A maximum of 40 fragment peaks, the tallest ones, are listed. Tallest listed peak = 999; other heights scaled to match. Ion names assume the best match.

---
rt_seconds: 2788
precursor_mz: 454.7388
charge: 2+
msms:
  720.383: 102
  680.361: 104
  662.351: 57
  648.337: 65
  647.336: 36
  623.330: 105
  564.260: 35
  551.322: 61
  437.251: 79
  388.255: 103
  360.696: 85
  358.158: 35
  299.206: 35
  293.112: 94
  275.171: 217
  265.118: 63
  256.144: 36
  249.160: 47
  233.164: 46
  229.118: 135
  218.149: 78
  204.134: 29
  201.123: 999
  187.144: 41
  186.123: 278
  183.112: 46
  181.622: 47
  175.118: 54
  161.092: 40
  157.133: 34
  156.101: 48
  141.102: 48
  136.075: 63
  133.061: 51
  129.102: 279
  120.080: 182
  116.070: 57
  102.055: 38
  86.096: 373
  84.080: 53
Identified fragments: 218.15 = y2 +KA, 275.17 = y3 +G, 388.26 = y4 +I, 551.32 = y5 +Y, 680.36 = y6 +E, 229.12 = b2 +DI, 358.16 = b3 +E, 662.35 = y6-H2O, 201.12 = a2, 186.12 = int(GK), 265.12 = int(EY-CO), 293.11 = int(EY), 299.21 = int(IGK), 84.08 = Imm-K-NH3, 86.10 = Imm-L/I, 102.06 = Imm-E, 136.08 = Imm-Y
Ranked matches:
- DIEYIGKA (confident)
Modifications: none
Formula: C41H65N9O14
Monoisotopic mass: 907.4651 Da
Precursor mass error: -2.3 ppm
Matched intensity: 64%
Measured neutral mass: 907.463 Da
Stretches of unproven order: D1-I2, K7-A8

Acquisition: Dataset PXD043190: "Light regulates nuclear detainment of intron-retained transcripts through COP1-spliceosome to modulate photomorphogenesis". Origin (species): Arabidopsis thaliana. The sample: genotype: DCS2 overexpression (YFP tag); treatment: immunoprecipitation bait DCS2 (YFP tag). Digestion protease: trypsin. Spectra from Orbitrap Fusion, fragmentation method HCD.